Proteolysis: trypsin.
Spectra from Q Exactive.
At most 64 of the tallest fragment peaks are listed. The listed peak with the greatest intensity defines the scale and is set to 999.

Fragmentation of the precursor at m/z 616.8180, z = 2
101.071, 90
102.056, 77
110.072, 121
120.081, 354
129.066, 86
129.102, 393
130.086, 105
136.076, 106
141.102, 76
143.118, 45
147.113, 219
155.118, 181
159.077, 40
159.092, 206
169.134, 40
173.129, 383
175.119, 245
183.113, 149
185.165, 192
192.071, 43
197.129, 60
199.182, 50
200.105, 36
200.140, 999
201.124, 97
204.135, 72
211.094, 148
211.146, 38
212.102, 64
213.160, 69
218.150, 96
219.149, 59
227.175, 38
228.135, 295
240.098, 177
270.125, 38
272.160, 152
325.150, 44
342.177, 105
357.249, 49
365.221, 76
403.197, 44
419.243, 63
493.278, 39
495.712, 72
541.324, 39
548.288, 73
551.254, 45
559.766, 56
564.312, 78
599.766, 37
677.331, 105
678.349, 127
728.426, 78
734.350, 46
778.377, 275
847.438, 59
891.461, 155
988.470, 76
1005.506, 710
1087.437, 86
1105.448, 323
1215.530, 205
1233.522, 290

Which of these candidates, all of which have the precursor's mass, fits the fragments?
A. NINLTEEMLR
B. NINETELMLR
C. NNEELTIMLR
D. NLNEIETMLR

Option A. b and y ions with a match: 9 for A, 6 for B, 2 for C and 6 for D.

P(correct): 99%
Fragment matches:
m/z 102.056: imm E
m/z 175.119: y1
m/z 200.140: a2
m/z 228.135: b2
m/z 325.150: b3-NH3
m/z 342.177: b3
m/z 419.243: y3
m/z 548.288: y4
m/z 677.331: y5
m/z 778.377: y6
m/z 891.461: y7
m/z 988.470: y8-NH3
m/z 1005.506: y8